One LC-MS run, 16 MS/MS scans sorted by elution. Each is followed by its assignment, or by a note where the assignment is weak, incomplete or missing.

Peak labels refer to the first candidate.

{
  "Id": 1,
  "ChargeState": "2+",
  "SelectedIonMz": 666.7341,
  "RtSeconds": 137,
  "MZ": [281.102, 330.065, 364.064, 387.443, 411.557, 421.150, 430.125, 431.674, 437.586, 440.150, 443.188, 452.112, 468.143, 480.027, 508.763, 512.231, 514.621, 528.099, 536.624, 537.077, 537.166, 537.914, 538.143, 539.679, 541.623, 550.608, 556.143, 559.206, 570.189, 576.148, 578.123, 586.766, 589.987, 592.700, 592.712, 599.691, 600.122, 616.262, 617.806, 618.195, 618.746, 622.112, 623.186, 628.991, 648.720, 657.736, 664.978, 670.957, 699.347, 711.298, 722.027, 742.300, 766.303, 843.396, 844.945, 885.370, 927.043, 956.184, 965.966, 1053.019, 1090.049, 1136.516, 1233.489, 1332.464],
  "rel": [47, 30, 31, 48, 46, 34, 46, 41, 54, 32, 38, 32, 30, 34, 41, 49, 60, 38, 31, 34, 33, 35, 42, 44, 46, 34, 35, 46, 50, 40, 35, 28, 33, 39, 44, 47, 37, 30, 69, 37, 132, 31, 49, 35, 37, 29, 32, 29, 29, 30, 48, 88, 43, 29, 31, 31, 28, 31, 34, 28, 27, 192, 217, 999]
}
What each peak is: 623.186: b6, 699.347: y7-H3PO4, 843.396: y9-H3PO4, 657.736: precursor-H2O^2, 1332.464: precursor
Peptide call: S(+79.97)HSGSSSPS(+79.97)PSR
ID confidence: 35%
Lower-ranked matches: S(+79.97)HSGSSS(+79.97)PSPSR - 20%; S(+79.97)HSGSSSPSPS(+79.97)R - 15%; SHS(+79.97)GSSSPS(+79.97)PSR - 5%; something else - 25%
Localization is not certain.

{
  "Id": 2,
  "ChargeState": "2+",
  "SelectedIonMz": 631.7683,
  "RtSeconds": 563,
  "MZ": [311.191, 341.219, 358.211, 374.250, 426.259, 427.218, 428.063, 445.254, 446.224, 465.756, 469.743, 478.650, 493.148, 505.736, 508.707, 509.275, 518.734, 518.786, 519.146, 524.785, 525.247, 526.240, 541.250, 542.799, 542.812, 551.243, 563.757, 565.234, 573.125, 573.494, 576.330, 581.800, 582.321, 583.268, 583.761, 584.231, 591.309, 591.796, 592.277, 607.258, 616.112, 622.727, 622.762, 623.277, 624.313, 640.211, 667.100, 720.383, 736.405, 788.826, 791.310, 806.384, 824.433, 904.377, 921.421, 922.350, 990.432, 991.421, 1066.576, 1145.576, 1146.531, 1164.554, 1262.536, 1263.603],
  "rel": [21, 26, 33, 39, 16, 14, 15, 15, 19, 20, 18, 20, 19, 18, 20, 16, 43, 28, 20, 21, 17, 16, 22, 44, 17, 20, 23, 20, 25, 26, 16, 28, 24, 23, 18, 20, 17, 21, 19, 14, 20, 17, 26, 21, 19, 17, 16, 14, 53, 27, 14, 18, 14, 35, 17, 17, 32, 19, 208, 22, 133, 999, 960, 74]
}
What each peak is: 374.250: y3, 541.250: y4, 922.350: y7, 607.258: b5, 921.421: y8-H3PO4, 509.275: b5-H3PO4, 624.313: b6-H3PO4, 791.310: b7-H3PO4, 622.762: precursor-H2O^2, 1262.536: precursor
Peptide call: RSPS(+79.97)VDS(+79.97)ARK
ID confidence: 45%
Lower-ranked matches: RS(+79.97)PSVDS(+79.97)ARK - 40%
Localization is not certain.
Protein's organism: Homo sapiens

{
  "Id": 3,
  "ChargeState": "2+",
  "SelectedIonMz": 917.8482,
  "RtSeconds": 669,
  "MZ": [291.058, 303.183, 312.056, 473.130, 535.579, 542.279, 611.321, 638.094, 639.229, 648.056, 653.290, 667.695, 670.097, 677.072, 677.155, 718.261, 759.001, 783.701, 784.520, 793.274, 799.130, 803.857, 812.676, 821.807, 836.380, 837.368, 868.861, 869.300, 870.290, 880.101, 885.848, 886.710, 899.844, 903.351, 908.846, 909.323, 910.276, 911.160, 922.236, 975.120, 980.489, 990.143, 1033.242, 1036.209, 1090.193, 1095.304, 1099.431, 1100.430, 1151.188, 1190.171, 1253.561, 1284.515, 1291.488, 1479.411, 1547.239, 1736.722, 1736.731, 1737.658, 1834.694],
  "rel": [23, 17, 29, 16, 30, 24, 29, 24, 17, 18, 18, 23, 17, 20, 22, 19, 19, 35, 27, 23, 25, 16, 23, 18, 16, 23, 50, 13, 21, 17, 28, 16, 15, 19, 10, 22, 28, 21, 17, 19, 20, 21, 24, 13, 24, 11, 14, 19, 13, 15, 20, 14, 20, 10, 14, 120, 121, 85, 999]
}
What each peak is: 303.183: y2, 1099.431: y9, 639.229: b5, 718.261: b6-H2O, 868.861: precursor-H3PO4^2, 885.848: precursor-CH4SO^2, 908.846: precursor-H2O^2, 909.323: precursor-NH3^2, 1834.694: precursor
Peptide call: RNSNS(+79.97)PPS(+79.97)PSSM(+15.99)NQR
ID confidence: 15%
Lower-ranked matches: RNS(+79.97)NSPPS(+79.97)PSSM(+15.99)NQR - 10%; RNSNS(+79.97)PPSPSS(+79.97)M(+15.99)NQR - 10%; RNSNS(+79.97)PPSPS(+79.97)SM(+15.99)NQR - 10%; something else - 55%
Localization is not certain.

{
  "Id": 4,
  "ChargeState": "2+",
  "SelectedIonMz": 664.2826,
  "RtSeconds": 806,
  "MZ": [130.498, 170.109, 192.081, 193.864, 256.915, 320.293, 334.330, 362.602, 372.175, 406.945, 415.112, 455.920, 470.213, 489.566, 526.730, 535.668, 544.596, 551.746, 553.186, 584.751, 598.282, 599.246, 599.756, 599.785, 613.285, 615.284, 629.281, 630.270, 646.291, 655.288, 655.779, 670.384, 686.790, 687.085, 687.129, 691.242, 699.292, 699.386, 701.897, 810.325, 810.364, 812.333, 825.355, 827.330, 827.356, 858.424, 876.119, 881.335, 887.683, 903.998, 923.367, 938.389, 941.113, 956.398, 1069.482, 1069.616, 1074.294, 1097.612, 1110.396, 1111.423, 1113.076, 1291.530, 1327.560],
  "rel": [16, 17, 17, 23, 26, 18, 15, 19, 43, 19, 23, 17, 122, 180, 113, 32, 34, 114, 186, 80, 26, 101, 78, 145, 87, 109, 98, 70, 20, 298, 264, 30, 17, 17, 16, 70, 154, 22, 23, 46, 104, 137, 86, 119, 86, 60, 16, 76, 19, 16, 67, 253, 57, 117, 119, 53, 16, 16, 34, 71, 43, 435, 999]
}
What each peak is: 699.292: y5, 827.356: y6, 956.398: y7, 1069.482: y8, 599.756: y9^2, 372.175: b3, 629.281: b5, 1110.396: b8, 810.325: y6-NH3, 938.389: y7-H2O, 526.730: y8-NH3^2, 615.284: precursor-H3PO4^2, 655.288: precursor-H2O^2, 655.779: precursor-NH3^2, 1327.560: precursor, 553.186: int TY(+79.97)HA
Peptide call: EELEQTY(+79.97)HAK
ID confidence: 98%
Lower-ranked matches: none
Elemental formula: C54H83N14O23P
Calculated monoisotopic mass: 1326.5493 Da
Cleavages seen: 6 of 9
Protein's organism: Homo sapiens

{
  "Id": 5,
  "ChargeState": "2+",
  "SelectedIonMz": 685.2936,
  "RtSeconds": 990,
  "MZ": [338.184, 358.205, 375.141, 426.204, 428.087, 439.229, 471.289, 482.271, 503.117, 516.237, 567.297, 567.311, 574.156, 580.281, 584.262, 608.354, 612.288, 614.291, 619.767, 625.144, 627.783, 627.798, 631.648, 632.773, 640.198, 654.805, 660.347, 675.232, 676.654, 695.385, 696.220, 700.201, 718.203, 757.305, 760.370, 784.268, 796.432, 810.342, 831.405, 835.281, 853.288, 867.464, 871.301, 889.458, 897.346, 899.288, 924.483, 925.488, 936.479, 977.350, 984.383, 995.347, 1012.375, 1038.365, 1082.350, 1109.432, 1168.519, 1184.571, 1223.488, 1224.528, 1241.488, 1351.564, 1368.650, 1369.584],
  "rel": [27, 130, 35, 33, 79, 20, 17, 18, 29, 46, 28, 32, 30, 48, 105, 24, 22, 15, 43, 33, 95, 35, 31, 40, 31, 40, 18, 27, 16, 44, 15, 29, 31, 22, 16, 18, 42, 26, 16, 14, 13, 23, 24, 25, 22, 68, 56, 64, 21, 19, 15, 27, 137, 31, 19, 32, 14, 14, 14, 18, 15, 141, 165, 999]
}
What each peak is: 358.205: y3, 471.289: y4, 608.354: y5, 695.385: y6, 796.432: y7, 867.464: y8, 924.483: y9, 584.262: y10^2, 627.783: y11^2, 503.117: b4, 574.156: b5, 899.288: b8, 1012.375: b9, 1109.432: b10, 1223.488: b11, 428.087: b3-H2O, 871.301: a8, 984.383: a9, 1369.584: precursor, 338.184: int SHL, 439.229: int TSHL, 925.488: y9+i
Peptide call: DSY(+79.97)GATSHLPNK
ID confidence: 99%
Lower-ranked matches: none
Elemental formula: C55H85N16O23P
Calculated monoisotopic mass: 1368.5711 Da
Cleavages seen: 11 of 11
Protein's organism: Homo sapiens

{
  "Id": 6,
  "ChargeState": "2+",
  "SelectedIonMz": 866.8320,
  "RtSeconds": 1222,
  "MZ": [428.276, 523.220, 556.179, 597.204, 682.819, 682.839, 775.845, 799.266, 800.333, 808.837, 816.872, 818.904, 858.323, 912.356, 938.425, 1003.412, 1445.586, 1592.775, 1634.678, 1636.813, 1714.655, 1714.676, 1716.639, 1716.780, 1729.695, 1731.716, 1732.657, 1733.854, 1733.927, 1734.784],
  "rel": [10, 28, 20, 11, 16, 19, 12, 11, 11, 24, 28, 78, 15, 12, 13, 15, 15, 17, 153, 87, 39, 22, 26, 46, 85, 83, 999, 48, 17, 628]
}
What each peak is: 523.220: y4, 1003.412: y8, 1445.586: y12, 556.179: b5, 799.266: b8-H3PO4, 912.356: b9-H3PO4, 858.323: precursor-NH3^2, 1732.657: precursor
Peptide call: DGDMHSSS(+79.97)LTVEC(+57.02)SK
ID confidence: 55%
Lower-ranked matches: DGDMHSSSLT(+79.97)VEC(+57.02)SK - 20%; DGDMHS(+79.97)SSLTVEC(+57.02)SK - 5%; something else - 20%
Localization is not certain.
Protein's organism: Homo sapiens

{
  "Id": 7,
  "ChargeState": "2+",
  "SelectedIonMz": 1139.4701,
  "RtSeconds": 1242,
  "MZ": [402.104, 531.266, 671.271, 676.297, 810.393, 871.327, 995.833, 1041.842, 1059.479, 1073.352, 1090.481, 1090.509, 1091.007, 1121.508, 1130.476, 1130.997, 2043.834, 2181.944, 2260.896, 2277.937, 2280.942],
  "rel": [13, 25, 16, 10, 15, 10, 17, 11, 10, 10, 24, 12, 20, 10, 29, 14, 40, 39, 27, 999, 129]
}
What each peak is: 531.266: y7, 1059.479: y14, 2043.834: y24, 402.104: b3, 871.327: b8, 676.297: b7-H3PO4, 1090.481: precursor-H3PO4^2, 1130.476: precursor-H2O^2, 2277.937: precursor
Peptide call: AYS(+79.97)GSDLPSSSSGGANGTAGGGGGAR
ID confidence: 25%
Lower-ranked matches: AYSGS(+79.97)DLPSSSSGGANGTAGGGGGAR - 10%; AYSGSDLPSSSS(+79.97)GGANGTAGGGGGAR - 5%; AYSGSDLPSS(+79.97)SSGGANGTAGGGGGAR - 5%; something else - 55%
Localization is not certain.

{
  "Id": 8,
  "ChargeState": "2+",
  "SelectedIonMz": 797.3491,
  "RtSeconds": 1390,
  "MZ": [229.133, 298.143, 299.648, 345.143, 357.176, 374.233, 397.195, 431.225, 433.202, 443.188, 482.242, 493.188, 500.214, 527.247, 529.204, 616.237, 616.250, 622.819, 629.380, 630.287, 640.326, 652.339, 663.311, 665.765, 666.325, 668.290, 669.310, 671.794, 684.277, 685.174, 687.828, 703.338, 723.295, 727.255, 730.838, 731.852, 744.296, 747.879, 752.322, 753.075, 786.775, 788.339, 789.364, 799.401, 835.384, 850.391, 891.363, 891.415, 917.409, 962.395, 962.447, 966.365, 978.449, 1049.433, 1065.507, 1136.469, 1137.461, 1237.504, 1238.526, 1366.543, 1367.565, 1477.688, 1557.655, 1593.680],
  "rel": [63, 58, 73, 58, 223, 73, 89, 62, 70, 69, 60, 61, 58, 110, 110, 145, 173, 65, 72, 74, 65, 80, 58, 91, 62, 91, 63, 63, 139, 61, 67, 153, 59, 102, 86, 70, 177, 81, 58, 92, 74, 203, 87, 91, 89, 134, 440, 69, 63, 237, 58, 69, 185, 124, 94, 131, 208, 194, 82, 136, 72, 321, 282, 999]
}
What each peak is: 529.204: y4, 616.237: y5, 744.296: y6, 891.363: y7, 962.395: y8, 1049.433: y9, 1136.469: y10, 1237.504: y11, 1366.543: y12, 357.176: b3, 703.338: b7, 850.391: b8, 978.449: b9, 431.225: y4-H3PO4, 727.255: y6-NH3, 397.195: y7-H3PO4^2, 527.247: b5-H2O, 788.339: precursor-H2O^2, 1593.680: precursor
Peptide call: NLETSSAFQSSS(+79.97)QK
ID confidence: 50%
Lower-ranked matches: NLETSSAFQSS(+79.97)SQK - 50%
Localization is not certain.
Protein's organism: Homo sapiens

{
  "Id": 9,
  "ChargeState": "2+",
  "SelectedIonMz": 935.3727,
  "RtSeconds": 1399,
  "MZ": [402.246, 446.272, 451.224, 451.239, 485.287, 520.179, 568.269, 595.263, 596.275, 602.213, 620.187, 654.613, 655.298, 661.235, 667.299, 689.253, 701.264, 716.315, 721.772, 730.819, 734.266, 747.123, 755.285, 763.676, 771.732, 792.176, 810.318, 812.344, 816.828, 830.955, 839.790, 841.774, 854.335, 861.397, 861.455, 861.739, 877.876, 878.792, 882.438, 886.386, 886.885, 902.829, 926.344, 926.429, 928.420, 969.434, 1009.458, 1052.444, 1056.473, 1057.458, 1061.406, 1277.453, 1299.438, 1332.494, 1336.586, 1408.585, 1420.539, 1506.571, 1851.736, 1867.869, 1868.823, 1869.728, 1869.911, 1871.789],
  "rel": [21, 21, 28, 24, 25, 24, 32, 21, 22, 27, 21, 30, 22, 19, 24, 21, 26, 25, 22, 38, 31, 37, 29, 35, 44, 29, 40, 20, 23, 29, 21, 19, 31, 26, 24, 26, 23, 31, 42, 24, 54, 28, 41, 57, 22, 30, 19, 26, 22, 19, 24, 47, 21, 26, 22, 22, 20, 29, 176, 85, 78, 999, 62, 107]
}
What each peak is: 485.287: y5, 1332.494: y13, 1506.571: y15, 810.318: y16^2, 451.224: b4, 701.264: y14-H2O^2, 1408.585: y15-H3PO4, 854.335: b8-H2O, 886.386: precursor-H3PO4^2
Peptide call: YSISSSC(+57.02)SSSGDS(+79.97)GGVPR
ID confidence: 20%
Lower-ranked matches: YSISSSC(+57.02)SSS(+79.97)GDSGGVPR - 20%; YSISSSC(+57.02)SS(+79.97)SGDSGGVPR - 20%; YSISSSC(+57.02)S(+79.97)SSGDSGGVPR - 20%; something else - 20%
Localization is not certain.

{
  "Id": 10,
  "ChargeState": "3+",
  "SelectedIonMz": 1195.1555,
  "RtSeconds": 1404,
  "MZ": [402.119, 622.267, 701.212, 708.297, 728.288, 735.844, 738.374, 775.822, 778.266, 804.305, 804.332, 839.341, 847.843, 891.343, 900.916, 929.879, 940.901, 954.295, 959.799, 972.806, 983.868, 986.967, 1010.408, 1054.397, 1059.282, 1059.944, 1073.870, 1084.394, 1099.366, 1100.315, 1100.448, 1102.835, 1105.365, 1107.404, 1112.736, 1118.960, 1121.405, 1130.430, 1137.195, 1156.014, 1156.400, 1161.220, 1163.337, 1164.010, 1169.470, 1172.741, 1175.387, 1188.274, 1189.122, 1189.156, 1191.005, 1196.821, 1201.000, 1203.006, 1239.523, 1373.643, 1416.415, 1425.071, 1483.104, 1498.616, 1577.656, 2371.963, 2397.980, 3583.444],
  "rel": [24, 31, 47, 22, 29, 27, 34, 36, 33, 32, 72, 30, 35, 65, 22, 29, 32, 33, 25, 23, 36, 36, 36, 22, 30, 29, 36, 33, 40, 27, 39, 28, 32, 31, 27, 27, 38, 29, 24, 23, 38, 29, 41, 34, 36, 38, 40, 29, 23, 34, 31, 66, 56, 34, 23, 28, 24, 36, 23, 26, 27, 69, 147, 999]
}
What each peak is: 804.305: y7, 891.343: y8, 775.822: y14^2, 804.332: y15^2, 847.843: y16^2, 2397.980: y23, 708.297: b7, 839.341: y16-NH3^2, 1189.156: precursor-H2O^3, 3583.444: precursor
Peptide call: QGGYSQSNYNSPGSGQNYSGPPSSYQSSQGGY(+79.97)GR
ID confidence: 40%
Lower-ranked matches: QGGYSQSNYNSPGSGQNYSGPPSSYQSS(+79.97)QGGYGR - 15%; something else - 45%
Localization is not certain.

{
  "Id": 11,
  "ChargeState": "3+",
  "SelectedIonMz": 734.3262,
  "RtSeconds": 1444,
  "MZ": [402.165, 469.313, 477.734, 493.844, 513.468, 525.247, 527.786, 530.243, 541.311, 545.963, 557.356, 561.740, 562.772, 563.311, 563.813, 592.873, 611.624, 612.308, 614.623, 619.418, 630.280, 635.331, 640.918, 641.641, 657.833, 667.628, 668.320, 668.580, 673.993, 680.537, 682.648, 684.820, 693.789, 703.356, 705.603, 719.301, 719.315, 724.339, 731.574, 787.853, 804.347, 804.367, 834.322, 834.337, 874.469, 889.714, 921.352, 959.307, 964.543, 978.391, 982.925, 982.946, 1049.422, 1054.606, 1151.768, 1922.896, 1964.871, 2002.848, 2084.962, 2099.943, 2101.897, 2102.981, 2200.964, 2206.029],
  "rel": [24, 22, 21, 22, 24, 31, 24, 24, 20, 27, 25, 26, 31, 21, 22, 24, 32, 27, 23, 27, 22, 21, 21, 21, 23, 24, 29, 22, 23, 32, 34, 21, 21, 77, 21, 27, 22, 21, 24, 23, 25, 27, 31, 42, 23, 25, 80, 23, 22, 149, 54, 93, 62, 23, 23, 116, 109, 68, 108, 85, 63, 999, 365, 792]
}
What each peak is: 719.301: y6, 834.337: y7, 921.352: y8, 978.391: y9, 1049.422: y10, 1922.896: y18, 641.641: y18^3, 527.786: b10-H3PO4^2, 563.311: b11-H3PO4^2, 635.331: b13-H3PO4^2, 2200.964: precursor, 563.813: b11-H3PO4^2+i
Peptide call: T(+79.97)PPPRPSPLEAGSDGC(+57.02)EEPK
ID confidence: 70%
Lower-ranked matches: TPPPRPS(+79.97)PLEAGSDGC(+57.02)EEPK - 20%
Localization is not certain.
Protein's organism: Homo sapiens

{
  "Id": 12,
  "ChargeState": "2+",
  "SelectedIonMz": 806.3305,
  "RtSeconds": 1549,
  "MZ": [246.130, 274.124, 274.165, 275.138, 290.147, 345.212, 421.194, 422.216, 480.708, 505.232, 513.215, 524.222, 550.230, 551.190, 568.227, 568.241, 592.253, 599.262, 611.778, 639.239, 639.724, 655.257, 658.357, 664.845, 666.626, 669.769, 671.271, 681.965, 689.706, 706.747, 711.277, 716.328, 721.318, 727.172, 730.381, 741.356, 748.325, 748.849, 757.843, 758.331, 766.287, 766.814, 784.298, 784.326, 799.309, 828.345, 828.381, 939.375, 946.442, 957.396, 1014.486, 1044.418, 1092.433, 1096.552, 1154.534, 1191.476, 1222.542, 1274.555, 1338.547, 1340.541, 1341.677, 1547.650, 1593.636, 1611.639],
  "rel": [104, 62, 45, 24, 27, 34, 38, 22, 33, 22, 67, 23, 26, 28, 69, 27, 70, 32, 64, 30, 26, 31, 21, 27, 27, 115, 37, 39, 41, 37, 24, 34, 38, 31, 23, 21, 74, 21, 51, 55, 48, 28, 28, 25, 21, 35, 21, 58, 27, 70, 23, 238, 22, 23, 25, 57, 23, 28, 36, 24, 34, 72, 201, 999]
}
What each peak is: 345.212: y3, 828.345: y7, 957.396: y8, 1044.418: y9, 1191.476: y10, 1338.547: y11, 669.769: y11^2, 274.124: b2, 421.194: b3, 568.227: b4, 655.257: b5, 784.298: b6, 730.381: y7-H3PO4, 939.375: y8-H2O, 946.442: y9-H3PO4, 766.287: b6-H2O, 246.130: a2, 1611.639: precursor
Peptide call: C(+57.02)IFM(+15.99)SETQSS(+79.97)PTK
ID confidence: 70%
Lower-ranked matches: C(+57.02)IFM(+15.99)SETQS(+79.97)SPTK - 20%; C(+57.02)IFM(+15.99)SET(+79.97)QSSPTK - 10%
Localization is not certain.
Protein's organism: Homo sapiens

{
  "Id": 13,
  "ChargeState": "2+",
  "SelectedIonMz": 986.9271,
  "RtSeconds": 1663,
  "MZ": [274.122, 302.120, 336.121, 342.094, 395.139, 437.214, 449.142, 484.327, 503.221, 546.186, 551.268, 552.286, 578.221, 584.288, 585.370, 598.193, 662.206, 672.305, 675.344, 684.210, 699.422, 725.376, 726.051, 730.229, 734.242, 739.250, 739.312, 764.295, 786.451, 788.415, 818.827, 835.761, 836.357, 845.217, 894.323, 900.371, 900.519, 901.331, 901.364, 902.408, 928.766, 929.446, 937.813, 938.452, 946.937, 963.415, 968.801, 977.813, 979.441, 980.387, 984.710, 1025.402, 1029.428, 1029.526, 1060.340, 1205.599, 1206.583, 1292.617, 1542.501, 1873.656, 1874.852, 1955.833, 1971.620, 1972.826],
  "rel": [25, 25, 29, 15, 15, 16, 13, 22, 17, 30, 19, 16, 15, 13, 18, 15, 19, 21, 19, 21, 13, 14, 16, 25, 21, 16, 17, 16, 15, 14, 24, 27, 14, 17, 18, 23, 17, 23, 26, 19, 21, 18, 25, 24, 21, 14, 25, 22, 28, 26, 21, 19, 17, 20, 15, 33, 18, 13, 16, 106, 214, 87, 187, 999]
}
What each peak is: 484.327: y4, 585.370: y5, 699.422: y6, 786.451: y7, 1029.526: y9-H2O, 734.242: b7-H2O, 1972.826: precursor
Peptide call: (-17.03)-QVSAESS(+79.97)SSM(+15.99)NSNTPLVR
ID confidence: 20%
Lower-ranked matches: (-17.03)-QVSAES(+79.97)SSSM(+15.99)NSNTPLVR - 15%; (-17.03)-QVS(+79.97)AESSSSM(+15.99)NSNTPLVR - 15%; (-17.03)-QVSAESSSS(+79.97)M(+15.99)NSNTPLVR - 5%; something else - 45%
Localization is not certain.

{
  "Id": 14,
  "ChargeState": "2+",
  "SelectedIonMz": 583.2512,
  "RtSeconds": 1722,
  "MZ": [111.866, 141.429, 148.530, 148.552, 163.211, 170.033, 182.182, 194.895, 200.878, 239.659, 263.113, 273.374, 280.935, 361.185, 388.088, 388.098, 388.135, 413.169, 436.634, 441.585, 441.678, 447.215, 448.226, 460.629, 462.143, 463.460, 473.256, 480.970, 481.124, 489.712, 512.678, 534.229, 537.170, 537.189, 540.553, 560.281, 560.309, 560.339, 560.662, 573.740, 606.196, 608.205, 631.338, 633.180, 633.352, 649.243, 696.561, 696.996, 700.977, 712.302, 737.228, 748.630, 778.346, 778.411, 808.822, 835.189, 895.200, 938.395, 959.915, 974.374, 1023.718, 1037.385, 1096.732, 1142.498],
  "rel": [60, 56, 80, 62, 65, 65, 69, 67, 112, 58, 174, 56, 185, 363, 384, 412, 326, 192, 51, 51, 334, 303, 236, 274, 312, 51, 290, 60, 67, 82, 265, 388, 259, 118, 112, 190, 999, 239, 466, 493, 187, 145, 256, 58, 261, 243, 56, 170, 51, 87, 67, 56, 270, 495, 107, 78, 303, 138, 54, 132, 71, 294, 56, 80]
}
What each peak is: 447.215: y4, 560.309: y5, 631.338: y6, 778.411: y7, 388.088: b3, 606.196: b5, 462.143: int Y(+79.97)FA
Peptide call: SGY(+79.97)FALGNEK
ID confidence: 90%
Lower-ranked matches: none
Elemental formula: C49H73N12O19P
Calculated monoisotopic mass: 1164.4853 Da
Cleavages seen: 4 of 9
Protein's organism: Homo sapiens

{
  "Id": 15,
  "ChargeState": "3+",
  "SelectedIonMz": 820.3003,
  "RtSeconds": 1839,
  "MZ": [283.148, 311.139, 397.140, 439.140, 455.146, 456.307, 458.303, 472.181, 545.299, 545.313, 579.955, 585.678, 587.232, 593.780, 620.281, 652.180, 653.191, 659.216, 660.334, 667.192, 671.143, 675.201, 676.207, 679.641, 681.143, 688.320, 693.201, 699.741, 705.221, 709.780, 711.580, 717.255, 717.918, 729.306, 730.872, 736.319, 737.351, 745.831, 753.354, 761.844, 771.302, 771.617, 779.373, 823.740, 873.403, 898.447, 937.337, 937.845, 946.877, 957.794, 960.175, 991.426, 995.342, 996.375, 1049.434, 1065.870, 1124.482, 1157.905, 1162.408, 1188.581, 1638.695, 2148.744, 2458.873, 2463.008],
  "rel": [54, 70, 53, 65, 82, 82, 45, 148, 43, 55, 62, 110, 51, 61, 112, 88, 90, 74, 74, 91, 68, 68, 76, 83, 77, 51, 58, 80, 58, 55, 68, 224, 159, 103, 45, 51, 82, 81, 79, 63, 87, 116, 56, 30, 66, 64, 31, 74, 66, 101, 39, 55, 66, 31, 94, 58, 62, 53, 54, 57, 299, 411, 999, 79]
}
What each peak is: 545.299: y5, 660.334: y6, 898.447: y8, 937.337: y14^2, 2148.744: y16, 311.139: b2, 957.794: b13^2, 779.373: y7-H2O, 1065.870: y16-H2O^2, 283.148: a2, 2458.873: precursor
Peptide call: FYC(+57.02)DY(+79.97)C(+57.02)DTY(+79.97)LTHDSPSVR
ID confidence: 65%
Lower-ranked matches: FYC(+57.02)DYC(+57.02)DT(+79.97)Y(+79.97)LTHDSPSVR - 10%; FYC(+57.02)DY(+79.97)C(+57.02)DT(+79.97)YLTHDSPSVR - 5%; something else - 20%
Localization is not certain.

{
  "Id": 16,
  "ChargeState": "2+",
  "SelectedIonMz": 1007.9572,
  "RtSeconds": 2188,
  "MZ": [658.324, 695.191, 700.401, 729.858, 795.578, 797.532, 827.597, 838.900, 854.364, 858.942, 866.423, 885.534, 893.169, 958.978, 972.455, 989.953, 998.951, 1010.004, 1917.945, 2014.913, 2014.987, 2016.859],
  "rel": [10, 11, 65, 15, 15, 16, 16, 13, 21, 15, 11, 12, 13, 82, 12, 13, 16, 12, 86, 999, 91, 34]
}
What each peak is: 700.401: y6, 958.978: precursor-H3PO4^2, 998.951: precursor-H2O^2, 2014.913: precursor
Peptide call: IKTEPSS(+79.97)PLS(+79.97)DPSDIIR
ID confidence: 25%
Lower-ranked matches: IKT(+79.97)EPSSPLS(+79.97)DPSDIIR - 10%; IKTEPS(+79.97)SPLS(+79.97)DPSDIIR - 10%; IKTEPS(+79.97)S(+79.97)PLSDPSDIIR - 5%; something else - 50%
Localization is not certain.

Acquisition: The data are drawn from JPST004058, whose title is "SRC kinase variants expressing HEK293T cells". Sample origin: Homo sapiens. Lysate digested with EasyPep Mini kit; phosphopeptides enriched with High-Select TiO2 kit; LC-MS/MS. Digestion: trypsin.